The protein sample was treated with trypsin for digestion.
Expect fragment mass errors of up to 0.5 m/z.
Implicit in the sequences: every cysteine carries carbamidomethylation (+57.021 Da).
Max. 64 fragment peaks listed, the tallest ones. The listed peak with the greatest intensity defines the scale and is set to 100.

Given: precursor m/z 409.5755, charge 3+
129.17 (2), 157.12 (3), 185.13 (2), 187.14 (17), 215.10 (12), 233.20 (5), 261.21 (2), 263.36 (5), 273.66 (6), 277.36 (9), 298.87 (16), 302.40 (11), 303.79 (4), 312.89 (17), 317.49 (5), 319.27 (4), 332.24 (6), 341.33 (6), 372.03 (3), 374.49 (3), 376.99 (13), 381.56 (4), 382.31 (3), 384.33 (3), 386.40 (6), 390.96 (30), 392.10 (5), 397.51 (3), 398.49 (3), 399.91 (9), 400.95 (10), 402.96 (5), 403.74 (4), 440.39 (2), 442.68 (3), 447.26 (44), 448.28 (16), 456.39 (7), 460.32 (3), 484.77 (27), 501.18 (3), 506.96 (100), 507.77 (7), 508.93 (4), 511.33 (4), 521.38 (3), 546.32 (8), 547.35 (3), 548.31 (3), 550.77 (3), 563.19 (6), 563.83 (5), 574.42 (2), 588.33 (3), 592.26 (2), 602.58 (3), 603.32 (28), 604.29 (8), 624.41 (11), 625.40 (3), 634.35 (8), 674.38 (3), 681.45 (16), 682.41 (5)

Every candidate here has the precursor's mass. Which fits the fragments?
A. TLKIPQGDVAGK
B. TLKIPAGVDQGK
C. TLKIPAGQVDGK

Candidate B. The b and y ion matches total 14 for A, 19 for B and 17 for C.

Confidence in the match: 99%
Peak annotations: 129.17 -> y1-H2O, 187.14 -> a2 or y2-NH3, 215.10 -> b2, 277.36 -> b5²⁺, 302.40 -> y6²⁺, 312.89 -> b6²⁺, 390.96 -> b8²⁺, 447.26 -> y4, 456.39 -> b4, 506.96 -> y10²⁺, 546.32 -> y5, 547.35 -> y5+i, 603.32 -> y6, 604.29 -> y6+i, 624.41 -> b6, 625.40 -> b6+i, 674.38 -> y7, 681.45 -> b7, 682.41 -> b7+i